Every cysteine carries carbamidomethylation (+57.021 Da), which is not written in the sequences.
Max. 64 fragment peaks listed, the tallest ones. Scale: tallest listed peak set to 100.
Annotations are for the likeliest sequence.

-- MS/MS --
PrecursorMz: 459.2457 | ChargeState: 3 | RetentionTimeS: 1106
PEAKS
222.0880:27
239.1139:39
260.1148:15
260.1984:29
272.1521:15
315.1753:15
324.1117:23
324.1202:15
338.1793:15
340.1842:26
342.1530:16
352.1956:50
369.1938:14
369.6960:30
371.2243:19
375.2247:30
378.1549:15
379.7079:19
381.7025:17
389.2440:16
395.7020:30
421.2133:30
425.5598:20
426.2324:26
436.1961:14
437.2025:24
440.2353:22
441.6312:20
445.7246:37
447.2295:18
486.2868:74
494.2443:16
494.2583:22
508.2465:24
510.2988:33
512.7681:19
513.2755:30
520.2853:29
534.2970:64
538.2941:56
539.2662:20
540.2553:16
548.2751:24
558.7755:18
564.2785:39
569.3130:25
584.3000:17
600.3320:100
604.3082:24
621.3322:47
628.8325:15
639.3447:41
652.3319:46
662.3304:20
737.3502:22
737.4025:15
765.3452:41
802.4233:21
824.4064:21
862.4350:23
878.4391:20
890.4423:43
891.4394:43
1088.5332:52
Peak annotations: y2+ = 260.1984; y3+ = 389.2440; y4+ = 486.2868; y5+ = 600.3320; y6+ = 737.4025; y6++ = 369.1938; y7+ = 824.4064; y9++ = 512.7681; y10++ = 569.3130; b2+ = 239.1139; b3+ = 352.1956; b6+ = 639.3447; b8+ = 890.4423; b8++ = 445.7246; b9++ = 494.2583; b10++ = 558.7755; y3-H2O+ = 371.2243; y11-H2O++ = 628.8325; b4-H2O+ = 421.2133; b5-H2O+ = 534.2970; b6-H2O+ = 621.3322; b7-H2O++ = 379.7079; HLS internal = 338.1793; PEL internal = 340.1842; b8+ isotope = 891.4394
Top candidate: THLSLSHNPELK, 0.99
Calculated mass: 1374.7256 Da
Error: -7.5 ppm
Explained intensity: 47%
Backbone bonds with an ion: 8 of 11
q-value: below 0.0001
Source protein: C-1-tetrahydrofolate synthase, cytoplasmic (MTHFD1, A4FUD0)
Location: 867-878
Taxon: Bos taurus
Observed mass: 1374.715 Da
Order not fixed by the main ion series: T1-H2, S4-L5, L11-K12

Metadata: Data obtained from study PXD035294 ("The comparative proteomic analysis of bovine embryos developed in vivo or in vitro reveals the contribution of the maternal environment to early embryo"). Sampled organism(s): Bos taurus. Proteolytic enzyme: trypsin. Instrument of acquisition: timsTOF.